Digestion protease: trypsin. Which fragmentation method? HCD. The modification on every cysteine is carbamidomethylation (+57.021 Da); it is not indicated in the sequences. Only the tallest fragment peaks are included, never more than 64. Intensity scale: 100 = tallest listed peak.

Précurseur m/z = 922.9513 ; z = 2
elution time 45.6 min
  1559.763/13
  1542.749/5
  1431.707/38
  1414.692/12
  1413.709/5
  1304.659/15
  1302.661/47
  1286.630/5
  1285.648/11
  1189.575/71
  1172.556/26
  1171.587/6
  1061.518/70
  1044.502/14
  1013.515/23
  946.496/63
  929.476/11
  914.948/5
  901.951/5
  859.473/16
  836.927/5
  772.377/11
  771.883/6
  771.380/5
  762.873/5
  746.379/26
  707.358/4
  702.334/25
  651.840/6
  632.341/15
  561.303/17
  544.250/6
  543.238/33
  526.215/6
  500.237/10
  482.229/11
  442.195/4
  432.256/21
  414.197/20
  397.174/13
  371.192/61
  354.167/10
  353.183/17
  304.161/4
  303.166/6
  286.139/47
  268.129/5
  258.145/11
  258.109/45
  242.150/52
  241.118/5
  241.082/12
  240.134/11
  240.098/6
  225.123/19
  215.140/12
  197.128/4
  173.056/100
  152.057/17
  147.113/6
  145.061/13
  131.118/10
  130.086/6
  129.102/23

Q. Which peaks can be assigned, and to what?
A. y1 at 147.113 | y3 at 432.256 | y4 at 561.303 | y5 at 632.341 | y6 at 746.379 | y7 at 859.473 | y8 at 946.496 | y9 at 1061.518 | y10 at 1189.575 | y11 at 1302.661 | y11²⁺ at 651.840 | y12 at 1431.707 | y13 at 1559.763 | y14²⁺ at 836.927 | b1 at 173.056 | b2 at 286.139 | b3 at 414.197 | b4 at 543.238 | y1-H2O at 129.102 | y1-NH3 at 130.086 | y8-NH3 at 929.476 | y9-NH3 at 1044.502 | y10-NH3 at 1172.556 | y11-NH3 at 1285.648 | y12-H2O at 1413.709 | y12-NH3 at 1414.692 | y12-H2O²⁺ at 707.358 | y13-NH3 at 1542.749 | y13-H2O²⁺ at 771.380 | y13-NH3²⁺ at 771.883 | b2-H2O at 268.129 | b3-NH3 at 397.174 | b4-NH3 at 526.215 | a1 at 145.061 | a2 at 258.145 | int. QE-H2O at 240.098 | int. LQ at 242.150 | int. QE at 258.109 | int. LQE-H2O at 353.183 | int. LQE at 371.192

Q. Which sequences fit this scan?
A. [Carbamyl]-ELQELQDSLNAEREK
How sure: firm, 99%

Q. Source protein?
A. Nucleoprotein TPR (TPR, P12270), residues 1234 to 1248.